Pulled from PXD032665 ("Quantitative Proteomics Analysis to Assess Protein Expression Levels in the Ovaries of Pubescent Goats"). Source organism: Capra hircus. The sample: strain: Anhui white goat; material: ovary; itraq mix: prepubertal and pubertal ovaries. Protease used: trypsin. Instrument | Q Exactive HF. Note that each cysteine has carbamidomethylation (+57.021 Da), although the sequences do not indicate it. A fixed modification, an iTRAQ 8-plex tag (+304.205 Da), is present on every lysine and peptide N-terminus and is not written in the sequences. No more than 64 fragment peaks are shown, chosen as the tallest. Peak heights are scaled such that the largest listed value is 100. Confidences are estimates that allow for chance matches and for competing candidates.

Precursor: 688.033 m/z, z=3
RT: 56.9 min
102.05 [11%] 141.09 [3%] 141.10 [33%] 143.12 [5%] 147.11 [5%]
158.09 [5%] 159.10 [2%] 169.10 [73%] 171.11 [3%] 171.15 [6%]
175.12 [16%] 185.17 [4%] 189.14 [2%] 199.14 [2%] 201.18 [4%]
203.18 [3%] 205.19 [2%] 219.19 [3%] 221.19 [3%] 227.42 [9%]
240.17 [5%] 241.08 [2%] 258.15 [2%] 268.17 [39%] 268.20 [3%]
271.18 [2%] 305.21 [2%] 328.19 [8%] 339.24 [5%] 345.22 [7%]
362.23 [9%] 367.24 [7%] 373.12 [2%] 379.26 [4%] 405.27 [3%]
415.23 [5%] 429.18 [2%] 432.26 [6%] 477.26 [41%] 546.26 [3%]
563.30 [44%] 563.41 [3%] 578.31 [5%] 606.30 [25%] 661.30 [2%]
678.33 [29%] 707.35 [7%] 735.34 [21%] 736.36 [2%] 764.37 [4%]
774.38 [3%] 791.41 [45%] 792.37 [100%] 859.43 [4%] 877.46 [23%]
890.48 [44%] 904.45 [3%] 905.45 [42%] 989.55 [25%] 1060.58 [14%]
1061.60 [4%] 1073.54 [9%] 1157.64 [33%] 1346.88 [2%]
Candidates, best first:
1. GDEEGIPAVVIDMSGLR: firm
Precursor neutral mass: 2061.077 Da
Residues the ladder does not order: G15-L16
Assigned peaks: y1 (175.12); y3 (345.22); y4 (432.26); y5 (563.30); y6 (678.33); y7 (791.41); y8 (890.48); y9 (989.55); y10 (1060.58); y11 (1157.64); b1 (362.23); b2 (477.26); b3 (606.30); b4 (735.34); b5 (792.37); b6 (905.45); b8 (1073.54); y1-NH3 (158.09); y2-NH3 (271.18); y3-NH3 (328.19); y4-NH3 (415.23); y5-NH3 (546.26); y6-NH3 (661.30); y7-NH3 (774.38); a3 (578.31); a4 (707.35); a5 (764.37); a6 (877.46); internal-PA-CO (141.10); internal-GI-CO (143.12); internal-PA (169.10); internal-GI (171.11); internal-VV-CO (171.15); internal-VV (199.14); internal-SGL (258.15); internal-GIP (268.17); internal-PAVV (367.24); immonium E (102.05); intact tag (305.21)